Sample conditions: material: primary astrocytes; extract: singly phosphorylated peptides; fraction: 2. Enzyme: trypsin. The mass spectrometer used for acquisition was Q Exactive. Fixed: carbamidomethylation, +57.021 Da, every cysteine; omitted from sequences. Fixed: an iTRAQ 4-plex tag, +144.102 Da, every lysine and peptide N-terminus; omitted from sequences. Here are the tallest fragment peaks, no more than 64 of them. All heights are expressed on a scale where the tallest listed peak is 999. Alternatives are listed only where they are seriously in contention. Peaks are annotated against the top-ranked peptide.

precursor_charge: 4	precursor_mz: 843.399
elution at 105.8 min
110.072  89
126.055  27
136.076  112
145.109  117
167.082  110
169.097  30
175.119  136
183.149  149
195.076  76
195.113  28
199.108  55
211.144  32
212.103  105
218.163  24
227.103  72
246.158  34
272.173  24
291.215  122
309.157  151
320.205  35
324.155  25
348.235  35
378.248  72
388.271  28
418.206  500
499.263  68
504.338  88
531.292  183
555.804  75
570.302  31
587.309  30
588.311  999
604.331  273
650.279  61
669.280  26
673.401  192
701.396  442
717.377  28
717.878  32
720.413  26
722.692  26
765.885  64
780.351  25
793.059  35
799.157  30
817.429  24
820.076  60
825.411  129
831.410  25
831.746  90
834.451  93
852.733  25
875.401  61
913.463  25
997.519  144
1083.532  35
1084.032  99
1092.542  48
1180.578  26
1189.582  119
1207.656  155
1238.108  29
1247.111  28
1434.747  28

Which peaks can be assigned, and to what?
588.311 -> b5 | 418.206 -> b3 | 701.396 -> b6 | 604.331 -> y9^2+ | 673.401 -> a6 | 531.292 -> b4 | 1207.656 -> y9 | 309.157 -> internal-PPN | 183.149 -> internal-IP-CO | 997.519 -> y7 | 175.119 -> y1 | 145.109 -> cleaved tag | 136.076 -> immonium Y | 212.103 -> internal-PN | 834.451 -> y6 | 504.338 -> y3 | 555.804 -> y8^2+ | 227.103 -> internal-PE | 499.263 -> y7^2+ | 650.279 -> internal-PPNPED | 199.108 -> internal-PE-CO | 246.158 -> b1 | 717.878 -> y11^2+ iso1 | 211.144 -> internal-IP | 570.302 -> b5-H2O | 717.377 -> y11^2+ | 195.113 -> internal-PP | 720.413 -> y5 | 324.155 -> internal-PEP | 817.429 -> y6-NH3 | 218.163 -> a1

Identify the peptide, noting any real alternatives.
TGDLGIPPNPEDRS(+79.97)PS(+79.97)PEPIYNSEGKR, firm